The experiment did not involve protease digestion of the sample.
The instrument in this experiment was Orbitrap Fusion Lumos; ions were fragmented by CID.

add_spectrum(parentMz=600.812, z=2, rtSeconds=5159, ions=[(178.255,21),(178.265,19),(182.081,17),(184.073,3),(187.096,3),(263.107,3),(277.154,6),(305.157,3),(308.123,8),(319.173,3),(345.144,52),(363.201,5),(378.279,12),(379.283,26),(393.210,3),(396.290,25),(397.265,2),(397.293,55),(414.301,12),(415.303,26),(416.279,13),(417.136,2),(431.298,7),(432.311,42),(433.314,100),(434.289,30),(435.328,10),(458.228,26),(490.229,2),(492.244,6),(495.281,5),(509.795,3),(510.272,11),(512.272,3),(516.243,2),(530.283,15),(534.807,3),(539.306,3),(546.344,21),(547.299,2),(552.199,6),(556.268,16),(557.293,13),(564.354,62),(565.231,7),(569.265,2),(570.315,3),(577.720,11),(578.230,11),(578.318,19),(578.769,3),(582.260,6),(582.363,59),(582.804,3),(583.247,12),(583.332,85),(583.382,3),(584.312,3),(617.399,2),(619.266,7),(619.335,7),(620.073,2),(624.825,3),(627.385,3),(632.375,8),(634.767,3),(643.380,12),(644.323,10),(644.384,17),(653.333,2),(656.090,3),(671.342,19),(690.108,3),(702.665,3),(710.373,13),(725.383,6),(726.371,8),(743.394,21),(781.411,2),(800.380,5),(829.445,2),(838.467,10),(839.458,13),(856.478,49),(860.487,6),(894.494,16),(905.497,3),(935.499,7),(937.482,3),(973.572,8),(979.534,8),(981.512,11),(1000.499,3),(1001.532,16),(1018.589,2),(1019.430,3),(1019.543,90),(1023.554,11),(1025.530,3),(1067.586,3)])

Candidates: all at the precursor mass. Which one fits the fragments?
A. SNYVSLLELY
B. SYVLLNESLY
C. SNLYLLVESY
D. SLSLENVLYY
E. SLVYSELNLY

Option D, SLSLENVLYY. Matched b and y ions: 2 for A, 2 for B, 2 for C, 12 for D and 3 for E.

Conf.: 99%
Labelled peaks: 182.08 y1; 345.14 y2; 458.23 y3; 512.27 b5-H2O; 530.28 b5; 557.29 y4; 644.32 b6; 671.34 y5; 725.38 b7-H2O; 726.37 b7-NH3; 743.39 b7; 800.38 y6; 838.47 b8-H2O; 839.46 b8-NH3; 856.48 b8; 1000.50 y8; 1001.53 b9-H2O; 1019.54 b9